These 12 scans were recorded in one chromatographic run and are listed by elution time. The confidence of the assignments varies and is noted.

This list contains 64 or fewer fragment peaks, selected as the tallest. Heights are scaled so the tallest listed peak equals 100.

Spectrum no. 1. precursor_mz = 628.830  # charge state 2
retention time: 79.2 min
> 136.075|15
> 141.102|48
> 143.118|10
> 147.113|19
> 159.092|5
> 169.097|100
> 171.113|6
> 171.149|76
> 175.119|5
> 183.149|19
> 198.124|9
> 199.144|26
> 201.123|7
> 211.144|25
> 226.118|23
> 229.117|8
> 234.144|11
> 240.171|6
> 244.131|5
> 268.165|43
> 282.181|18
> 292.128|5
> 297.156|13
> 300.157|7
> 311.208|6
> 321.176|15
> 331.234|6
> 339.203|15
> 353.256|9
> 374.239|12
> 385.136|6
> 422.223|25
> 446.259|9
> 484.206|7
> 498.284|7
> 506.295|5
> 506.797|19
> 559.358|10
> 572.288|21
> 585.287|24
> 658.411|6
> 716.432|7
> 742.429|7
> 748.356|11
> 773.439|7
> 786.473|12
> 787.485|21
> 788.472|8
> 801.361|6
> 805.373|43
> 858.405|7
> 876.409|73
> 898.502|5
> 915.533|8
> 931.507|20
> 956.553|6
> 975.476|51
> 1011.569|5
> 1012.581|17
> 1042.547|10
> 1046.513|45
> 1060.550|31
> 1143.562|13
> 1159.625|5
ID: IPAVAGYYTSSK
Probability: 0.99
Next best: none found
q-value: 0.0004 | Protein: sn-glycerol-3-phosphate-binding periplasmic protein UgpB (ugpB, Q1LLP2) | Measured neutral mass: 1255.645 Da | Specificity: one end was not made by the enzyme
Labelled peaks:
136.075 → Y immonium
147.113 → y1
183.149 → a2
211.144 → b2
234.144 → y2
268.165 → internal-PAV
282.181 → b3
292.128 → internal-AGY
321.176 → y3
339.203 → internal-PAVA
422.223 → y4
572.288 → y11++
585.287 → y5
748.356 → y6
805.373 → y7
858.405 → y8-H2O
876.409 → y8
975.476 → y9
1046.513 → y10
1143.562 → y11

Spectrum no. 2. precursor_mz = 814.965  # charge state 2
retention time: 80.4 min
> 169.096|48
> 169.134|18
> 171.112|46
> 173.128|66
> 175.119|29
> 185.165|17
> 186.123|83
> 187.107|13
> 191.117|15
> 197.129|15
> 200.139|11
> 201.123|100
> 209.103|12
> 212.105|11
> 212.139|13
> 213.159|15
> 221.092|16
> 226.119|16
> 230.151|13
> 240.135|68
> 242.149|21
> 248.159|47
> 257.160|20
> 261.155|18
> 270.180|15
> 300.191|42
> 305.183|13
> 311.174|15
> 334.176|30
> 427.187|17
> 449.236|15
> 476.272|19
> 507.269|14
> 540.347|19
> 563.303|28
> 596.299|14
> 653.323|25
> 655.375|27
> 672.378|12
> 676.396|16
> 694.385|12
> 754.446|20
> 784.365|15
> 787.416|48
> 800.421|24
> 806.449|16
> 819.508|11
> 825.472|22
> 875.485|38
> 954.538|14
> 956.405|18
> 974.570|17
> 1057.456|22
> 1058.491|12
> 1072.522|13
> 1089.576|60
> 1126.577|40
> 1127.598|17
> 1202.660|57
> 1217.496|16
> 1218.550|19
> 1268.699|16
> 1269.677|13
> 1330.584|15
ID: VAAK[Carbamidomethyl]LDVAQLSDITK
Probability: 0.90
Next best: none found
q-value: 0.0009 | Protein: Electron transfer flavoprotein subunit alpha (etfA, Q1LQF2) | Measured neutral mass: 1627.915 Da
Labelled peaks:
171.112 → b2
230.151 → y2-H2O
242.149 → b3
248.159 → y2
476.272 → y4
540.347 → b5
563.303 → y5
655.375 → b6
676.396 → y6
694.385 → y12++
754.446 → b7
787.416 → y7-NH3
806.449 → precursor-NH3++
825.472 → b8
875.485 → y8
974.570 → y9
1089.576 → y10
1202.660 → y11
1268.699 → b12

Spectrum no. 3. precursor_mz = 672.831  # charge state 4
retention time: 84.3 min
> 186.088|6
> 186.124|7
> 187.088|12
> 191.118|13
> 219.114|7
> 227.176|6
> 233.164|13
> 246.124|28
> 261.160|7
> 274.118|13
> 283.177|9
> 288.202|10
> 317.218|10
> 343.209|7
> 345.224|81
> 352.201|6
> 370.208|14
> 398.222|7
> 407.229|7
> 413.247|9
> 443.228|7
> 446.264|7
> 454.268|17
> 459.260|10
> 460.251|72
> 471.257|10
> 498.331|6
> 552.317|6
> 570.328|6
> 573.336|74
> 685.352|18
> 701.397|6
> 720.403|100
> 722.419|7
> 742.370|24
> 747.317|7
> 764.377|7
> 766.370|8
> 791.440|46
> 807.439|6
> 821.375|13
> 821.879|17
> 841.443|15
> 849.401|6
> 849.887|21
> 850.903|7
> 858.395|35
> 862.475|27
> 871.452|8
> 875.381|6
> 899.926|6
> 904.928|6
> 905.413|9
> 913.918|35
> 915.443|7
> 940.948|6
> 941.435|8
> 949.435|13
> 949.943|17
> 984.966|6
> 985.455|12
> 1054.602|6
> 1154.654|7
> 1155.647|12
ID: SPK[Carbamidomethyl]TVDGVQSFHGEDGQAAFLDGLR
Probability: 0.40
Next best: [Carbamidomethyl]-SPKTVDGVQSFHGEDGQAAFLDGLR, probability 0.35
These differ only in where the modification sits.
Measured neutral mass: 2687.295 Da
Labelled peaks (first sequence):
186.088 → internal-GQ
191.118 → internal-AF-CO
219.114 → internal-AF
233.164 → internal-FL-CO
261.160 → internal-FL
283.177 → internal-PK[Carbamidomethyl]
288.202 → y2
345.224 → y3
352.201 → b3-H2O
370.208 → b3
443.228 → y4-NH3
460.251 → y4
471.257 → b4
552.317 → b5-H2O
570.328 → b5
573.336 → y5
685.352 → b6
720.403 → y6
742.370 → b7
791.440 → y7
821.375 → b15++
821.879 → b15++ 13C
841.443 → b8
849.887 → b16++
862.475 → y8
905.413 → b17-NH3++
913.918 → b17++
949.435 → b18++
949.943 → b18++ 13C

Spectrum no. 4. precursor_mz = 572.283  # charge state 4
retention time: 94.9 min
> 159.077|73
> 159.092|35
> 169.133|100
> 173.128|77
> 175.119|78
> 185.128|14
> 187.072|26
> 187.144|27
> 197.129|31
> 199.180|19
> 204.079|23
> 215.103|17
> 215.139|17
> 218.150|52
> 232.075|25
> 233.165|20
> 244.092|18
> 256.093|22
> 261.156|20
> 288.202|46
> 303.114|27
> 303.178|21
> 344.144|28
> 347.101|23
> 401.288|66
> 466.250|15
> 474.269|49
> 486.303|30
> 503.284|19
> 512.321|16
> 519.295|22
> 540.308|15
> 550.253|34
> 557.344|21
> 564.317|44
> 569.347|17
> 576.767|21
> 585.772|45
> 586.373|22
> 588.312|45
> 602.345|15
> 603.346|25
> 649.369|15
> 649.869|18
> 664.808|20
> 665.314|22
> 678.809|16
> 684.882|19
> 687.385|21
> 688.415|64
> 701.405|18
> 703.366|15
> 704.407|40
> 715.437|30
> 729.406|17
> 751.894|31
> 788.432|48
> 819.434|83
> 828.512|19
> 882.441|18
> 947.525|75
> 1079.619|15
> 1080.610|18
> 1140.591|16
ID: IENHYFTHGAWLDDGQLLR with an M+1 precursor
Probability: 0.90
Next best: none found
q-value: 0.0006 | Protein: Proline iminopeptidase (Rmet_4027, Q1LG31) | Measured neutral mass: 2285.103 Da (M+1 peak)
Labelled peaks:
159.092 → W immonium
175.119 → y1
215.139 → a2
288.202 → y2
344.144 → internal-LDD
401.288 → y3
512.321 → y4-NH3
550.253 → b9++
569.347 → y5-NH3
576.767 → b10-H2O++
585.772 → b10++
586.373 → y5
678.809 → b11++
701.405 → y6

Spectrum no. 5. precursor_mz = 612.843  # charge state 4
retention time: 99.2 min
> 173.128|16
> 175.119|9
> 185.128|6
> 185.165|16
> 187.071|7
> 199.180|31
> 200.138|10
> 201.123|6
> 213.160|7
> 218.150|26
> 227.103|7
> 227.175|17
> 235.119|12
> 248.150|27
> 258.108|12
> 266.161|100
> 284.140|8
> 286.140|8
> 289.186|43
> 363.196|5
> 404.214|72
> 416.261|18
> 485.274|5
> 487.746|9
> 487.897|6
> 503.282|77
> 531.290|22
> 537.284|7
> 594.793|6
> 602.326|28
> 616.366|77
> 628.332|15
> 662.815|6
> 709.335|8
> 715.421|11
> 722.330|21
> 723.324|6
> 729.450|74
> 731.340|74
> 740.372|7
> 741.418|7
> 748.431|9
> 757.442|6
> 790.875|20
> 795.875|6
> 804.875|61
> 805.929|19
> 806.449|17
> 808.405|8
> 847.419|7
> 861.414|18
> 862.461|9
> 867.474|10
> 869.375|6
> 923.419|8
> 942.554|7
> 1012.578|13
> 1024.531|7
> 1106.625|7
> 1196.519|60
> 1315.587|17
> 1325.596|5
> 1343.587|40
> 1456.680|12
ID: IAKDEAPLDLTRPAIELAN[Deamidated]QIR
Probability: 0.90
Next best: none found
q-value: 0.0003 | Protein: Methionyl-tRNA formyltransferase (fmt, Q1LHE0) | Measured neutral mass: 2447.343 Da
Labelled peaks:
175.119 → y1
185.128 → b2
363.196 → b7++
416.261 → y3
531.290 → y4
602.326 → y5
628.332 → b6
715.421 → y6
748.431 → y13++
867.474 → b16++

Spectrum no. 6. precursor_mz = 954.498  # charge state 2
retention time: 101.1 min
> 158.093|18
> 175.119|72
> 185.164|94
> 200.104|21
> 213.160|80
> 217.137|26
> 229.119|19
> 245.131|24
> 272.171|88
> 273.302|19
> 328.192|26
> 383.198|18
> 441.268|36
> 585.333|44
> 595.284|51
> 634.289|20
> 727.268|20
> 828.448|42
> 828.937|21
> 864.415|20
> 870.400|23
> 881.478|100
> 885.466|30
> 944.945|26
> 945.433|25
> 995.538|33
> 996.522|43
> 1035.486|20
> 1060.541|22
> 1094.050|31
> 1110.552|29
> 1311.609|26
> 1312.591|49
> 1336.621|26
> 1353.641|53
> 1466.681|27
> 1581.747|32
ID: LVLDINEDNPQAALEPR with an M+1 precursor
Probability: 0.99
Next best: none found
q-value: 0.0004 | Protein: Uncharacterized protein (Rmet_5076, Q1LD39) | Measured neutral mass: 1906.981 Da (M+1 peak)
Labelled peaks:
158.093 → y1-NH3
175.119 → y1
185.164 → a2
200.104 → internal-QA
213.160 → b2
229.119 → internal-LD
272.171 → y2
383.198 → y3-H2O
441.268 → b4
585.333 → y5
881.478 → y8
995.538 → y9
1110.552 → y10
1336.621 → y12-NH3
1353.641 → y12
1581.747 → y14

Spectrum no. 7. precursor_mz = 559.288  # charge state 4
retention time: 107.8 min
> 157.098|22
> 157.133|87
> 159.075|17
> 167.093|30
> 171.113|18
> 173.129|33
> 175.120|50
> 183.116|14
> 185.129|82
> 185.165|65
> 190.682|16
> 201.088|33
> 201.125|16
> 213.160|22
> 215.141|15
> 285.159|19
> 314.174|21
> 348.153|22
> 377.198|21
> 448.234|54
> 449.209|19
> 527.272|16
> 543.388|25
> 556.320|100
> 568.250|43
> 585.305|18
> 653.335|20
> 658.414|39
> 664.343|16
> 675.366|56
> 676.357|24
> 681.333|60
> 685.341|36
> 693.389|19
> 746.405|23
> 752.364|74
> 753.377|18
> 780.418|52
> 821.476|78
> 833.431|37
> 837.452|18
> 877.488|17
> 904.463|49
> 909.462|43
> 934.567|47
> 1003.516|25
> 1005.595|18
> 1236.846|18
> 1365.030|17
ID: [Carbamidomethyl]-HSQSALAIAEFLESHPAVNR
Probability: 0.40
Next best: H[Carbamidomethyl]SQSALAIAEFLESHPAVNR, probability 0.30
These differ only in where the modification sits.
Measured neutral mass: 2233.123 Da
Labelled peaks (first sequence):
167.093 → a1
175.120 → y1
285.159 → internal-AVN
314.174 → internal-IAE
556.320 → y5
568.250 → b5
585.305 → y10++
653.335 → a6
676.357 → y6-NH3
681.333 → b6
685.341 → y12++
693.389 → y6
752.364 → b7
780.418 → y7
904.463 → y17-NH3++
909.462 → y8

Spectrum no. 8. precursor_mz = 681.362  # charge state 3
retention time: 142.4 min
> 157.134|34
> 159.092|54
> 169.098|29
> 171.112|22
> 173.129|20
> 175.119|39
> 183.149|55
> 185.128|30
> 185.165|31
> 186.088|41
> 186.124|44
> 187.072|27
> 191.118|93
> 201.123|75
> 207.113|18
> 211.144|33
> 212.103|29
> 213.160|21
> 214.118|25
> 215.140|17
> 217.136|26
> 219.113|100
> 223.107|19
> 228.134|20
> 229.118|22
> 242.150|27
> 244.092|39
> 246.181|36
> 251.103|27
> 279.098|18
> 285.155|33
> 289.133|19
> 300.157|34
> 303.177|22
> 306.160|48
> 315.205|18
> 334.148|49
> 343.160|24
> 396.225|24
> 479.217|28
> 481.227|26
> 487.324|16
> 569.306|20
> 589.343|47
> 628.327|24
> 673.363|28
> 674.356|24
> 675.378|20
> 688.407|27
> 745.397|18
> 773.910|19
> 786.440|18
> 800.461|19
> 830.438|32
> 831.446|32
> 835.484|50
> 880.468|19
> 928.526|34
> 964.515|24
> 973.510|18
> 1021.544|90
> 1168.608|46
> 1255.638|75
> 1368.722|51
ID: FALDAGVLSFGEFVTK[Carbamidomethyl]AGR
Probability: 0.75
Next best: none found
Measured neutral mass: 2041.064 Da
Labelled peaks:
175.119 → y1
191.118 → a2
219.113 → b2
228.134 → internal-AGV
244.092 → internal-DAG
300.157 → internal-ALD
303.177 → y3
343.160 → internal-DAGV
589.343 → y5
628.327 → y11++
674.356 → b7
688.407 → y6
835.484 → y7
964.515 → y8
1021.544 → b10
1168.608 → y10
1255.638 → y11
1368.722 → y12

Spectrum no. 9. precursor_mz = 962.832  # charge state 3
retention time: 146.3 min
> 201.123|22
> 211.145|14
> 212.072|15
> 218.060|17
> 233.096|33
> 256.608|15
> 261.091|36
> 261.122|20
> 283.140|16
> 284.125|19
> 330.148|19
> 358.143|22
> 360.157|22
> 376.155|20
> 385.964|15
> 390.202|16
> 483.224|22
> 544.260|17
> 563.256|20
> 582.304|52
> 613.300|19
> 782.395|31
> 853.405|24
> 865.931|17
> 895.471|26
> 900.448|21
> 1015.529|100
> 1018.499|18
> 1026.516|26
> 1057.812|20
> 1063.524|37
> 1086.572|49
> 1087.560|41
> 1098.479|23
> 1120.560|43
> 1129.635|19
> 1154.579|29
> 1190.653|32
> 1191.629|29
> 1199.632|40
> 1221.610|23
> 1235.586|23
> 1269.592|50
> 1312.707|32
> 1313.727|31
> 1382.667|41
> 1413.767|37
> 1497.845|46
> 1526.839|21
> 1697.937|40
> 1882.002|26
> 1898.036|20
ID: EM[Oxidation]VMPGDNVSITVK[Carbamidomethyl]LIAPIAMEEGLR
Probability: 0.20
Next best: EMVM[Oxidation]PGDNVSITVK[Carbamidomethyl]LIAPIAMEEGLR, probability 0.15
These differ only in where the modification sits.
Measured neutral mass: 2885.474 Da
Labelled peaks (first sequence):
358.143 → b3-H2O
376.155 → b3
483.224 → internal-PGDNV
900.448 → y8-H2O
1015.529 → y9
1086.572 → y10
1190.653 → y22++
1199.632 → y11
1312.707 → y12
1497.845 → y13
1697.937 → y15

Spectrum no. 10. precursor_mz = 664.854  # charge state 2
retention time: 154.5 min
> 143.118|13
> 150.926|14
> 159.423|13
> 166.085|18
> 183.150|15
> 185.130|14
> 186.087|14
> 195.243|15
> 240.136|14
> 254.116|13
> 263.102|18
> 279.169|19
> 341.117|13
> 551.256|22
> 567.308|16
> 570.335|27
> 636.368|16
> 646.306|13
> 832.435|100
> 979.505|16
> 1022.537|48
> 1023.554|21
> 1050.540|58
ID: RVSGGIFDFALF
Probability: 0.90
Next best: none found
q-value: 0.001 | Protein: Malate synthase (aceB, Q1LNK3) | Measured neutral mass: 1327.693 Da | Specificity: one end was not made by the enzyme
Labelled peaks:
166.085 → y1
185.130 → internal-AL
263.102 → internal-FD
279.169 → y2
570.335 → b6
832.435 → b8
979.505 → b9
1022.537 → a10
1050.540 → b10

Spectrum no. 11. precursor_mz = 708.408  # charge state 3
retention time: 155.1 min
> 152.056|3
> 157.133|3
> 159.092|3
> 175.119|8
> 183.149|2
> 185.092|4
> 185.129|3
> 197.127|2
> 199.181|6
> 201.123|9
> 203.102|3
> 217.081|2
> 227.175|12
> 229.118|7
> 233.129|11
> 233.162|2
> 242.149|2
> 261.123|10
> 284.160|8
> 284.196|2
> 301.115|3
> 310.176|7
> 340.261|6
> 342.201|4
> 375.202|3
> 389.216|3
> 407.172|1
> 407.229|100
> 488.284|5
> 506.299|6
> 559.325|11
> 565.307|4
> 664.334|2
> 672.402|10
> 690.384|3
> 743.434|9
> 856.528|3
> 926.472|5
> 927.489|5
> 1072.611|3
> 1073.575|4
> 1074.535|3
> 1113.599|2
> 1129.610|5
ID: ILIIGAN[Deamidated]GQLGSELALALAER
Probability: 0.85
Next best: none found
Protein: NAD-dependent epimerase/dehydratase (Rmet_4804, Q1LDW0) | Measured neutral mass: 2122.202 Da
Labelled peaks:
175.119 → y1
199.181 → a2
227.175 → b2
242.149 → internal-IGA
284.196 → internal-IIG
301.115 → internal-N[Deamidated]GQ
340.261 → b3
375.202 → y3
488.284 → y4
559.325 → y5
565.307 → y11++
672.402 → y6
743.434 → y7
856.528 → y8
1072.611 → y10
1129.610 → y11

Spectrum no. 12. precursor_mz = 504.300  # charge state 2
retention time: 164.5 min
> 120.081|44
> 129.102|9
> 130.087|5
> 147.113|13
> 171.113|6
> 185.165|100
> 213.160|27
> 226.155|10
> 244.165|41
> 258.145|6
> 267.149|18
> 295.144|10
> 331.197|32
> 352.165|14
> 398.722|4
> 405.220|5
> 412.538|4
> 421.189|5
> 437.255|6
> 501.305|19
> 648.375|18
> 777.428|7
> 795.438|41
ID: LVFFGLSPK
Probability: 0.99
Next best: none found
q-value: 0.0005 | Protein: Ferredoxin--NADP reductase 2 (Rmet_2452, Q1LKJ7) | Measured neutral mass: 1006.585 Da | Specificity: one end was not made by the enzyme
Labelled peaks:
120.081 → F immonium
129.102 → y1-H2O
130.087 → y1-NH3
147.113 → y1
171.113 → internal-GL
185.165 → a2
213.160 → b2
226.155 → y2-H2O
244.165 → y2
258.145 → internal-GLS
267.149 → internal-FF-CO
295.144 → internal-FF
331.197 → y3
352.165 → internal-FFG
501.305 → y5
648.375 → y6
777.428 → y7-H2O
795.438 → y7

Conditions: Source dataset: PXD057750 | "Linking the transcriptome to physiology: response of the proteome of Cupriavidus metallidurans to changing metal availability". Species: Cupriavidus metallidurans CH34. Experimental condition: medium: Tris-buffered mineral salt medium with sodium gluconate. Protease used: trypsin. Recorded with HCD fragmentation (instrument: Orbitrap Exploris 480).